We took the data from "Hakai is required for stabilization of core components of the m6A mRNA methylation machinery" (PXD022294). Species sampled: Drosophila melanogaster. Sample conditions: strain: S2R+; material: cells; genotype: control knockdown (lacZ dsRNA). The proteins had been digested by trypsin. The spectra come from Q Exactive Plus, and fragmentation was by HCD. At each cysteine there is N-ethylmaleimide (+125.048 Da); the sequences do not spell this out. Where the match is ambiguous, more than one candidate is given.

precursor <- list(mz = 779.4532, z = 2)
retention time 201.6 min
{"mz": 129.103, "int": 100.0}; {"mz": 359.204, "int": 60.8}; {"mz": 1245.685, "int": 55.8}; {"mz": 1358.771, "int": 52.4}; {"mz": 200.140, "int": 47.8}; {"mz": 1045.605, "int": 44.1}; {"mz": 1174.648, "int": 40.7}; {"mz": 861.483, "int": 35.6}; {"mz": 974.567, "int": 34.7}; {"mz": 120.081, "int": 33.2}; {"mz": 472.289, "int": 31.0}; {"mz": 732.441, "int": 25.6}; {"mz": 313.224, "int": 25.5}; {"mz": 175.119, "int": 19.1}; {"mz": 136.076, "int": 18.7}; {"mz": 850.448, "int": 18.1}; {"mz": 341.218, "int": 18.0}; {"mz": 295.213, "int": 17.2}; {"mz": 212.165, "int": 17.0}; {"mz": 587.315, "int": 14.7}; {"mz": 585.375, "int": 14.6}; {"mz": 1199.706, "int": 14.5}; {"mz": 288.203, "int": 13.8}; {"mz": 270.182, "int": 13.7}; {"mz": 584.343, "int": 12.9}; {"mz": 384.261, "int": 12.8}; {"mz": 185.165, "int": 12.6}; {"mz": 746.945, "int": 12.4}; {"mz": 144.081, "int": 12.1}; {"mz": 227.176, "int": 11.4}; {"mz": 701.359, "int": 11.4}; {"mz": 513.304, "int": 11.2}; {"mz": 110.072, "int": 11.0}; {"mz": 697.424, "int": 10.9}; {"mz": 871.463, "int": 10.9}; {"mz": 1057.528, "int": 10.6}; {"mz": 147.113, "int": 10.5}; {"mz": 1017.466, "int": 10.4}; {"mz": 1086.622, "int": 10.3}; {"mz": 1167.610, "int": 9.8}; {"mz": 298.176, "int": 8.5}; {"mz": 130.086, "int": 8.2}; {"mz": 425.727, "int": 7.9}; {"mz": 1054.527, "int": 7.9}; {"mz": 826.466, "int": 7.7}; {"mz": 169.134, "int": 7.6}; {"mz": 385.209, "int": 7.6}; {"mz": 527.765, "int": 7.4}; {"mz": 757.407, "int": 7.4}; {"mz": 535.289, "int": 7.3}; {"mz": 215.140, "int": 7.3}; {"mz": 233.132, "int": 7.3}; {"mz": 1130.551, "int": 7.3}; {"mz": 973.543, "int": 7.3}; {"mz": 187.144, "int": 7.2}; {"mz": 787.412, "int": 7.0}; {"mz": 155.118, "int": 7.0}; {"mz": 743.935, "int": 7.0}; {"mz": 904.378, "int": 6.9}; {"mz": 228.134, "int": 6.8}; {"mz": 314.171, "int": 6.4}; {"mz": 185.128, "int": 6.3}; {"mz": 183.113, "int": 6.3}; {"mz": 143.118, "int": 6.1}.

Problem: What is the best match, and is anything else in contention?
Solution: AKLAEALEFLLPSR, probability 0.99

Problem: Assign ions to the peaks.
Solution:
175.119 y1
359.204 y3
472.289 y4
585.375 y5
732.441 y6
861.483 y7
974.567 y8
1045.605 y9
1174.648 y10
1245.685 y11
1358.771 y12
743.935 y13(2+)
200.140 b2
313.224 b3
384.261 b4
513.304 b5
584.343 b6
697.424 b7
826.466 b8
973.543 b9
1086.622 b10
1199.706 b11
183.113 b2-NH3
295.213 b3-H2O
185.128 int LA
227.176 int LL
298.176 int LPS
314.171 int LAE
385.209 int LAEA
120.081 F immonium

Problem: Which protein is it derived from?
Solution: Ubiquitin conjugation factor E4 A (Ube4A, Q9U4F8), residues 610 to 623.

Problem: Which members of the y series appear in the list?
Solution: y1, y3, y4, y5, y6, y7, y8, y9, y10, y11, y12 and y13.

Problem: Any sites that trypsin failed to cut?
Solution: The sequence shows 1: after K2.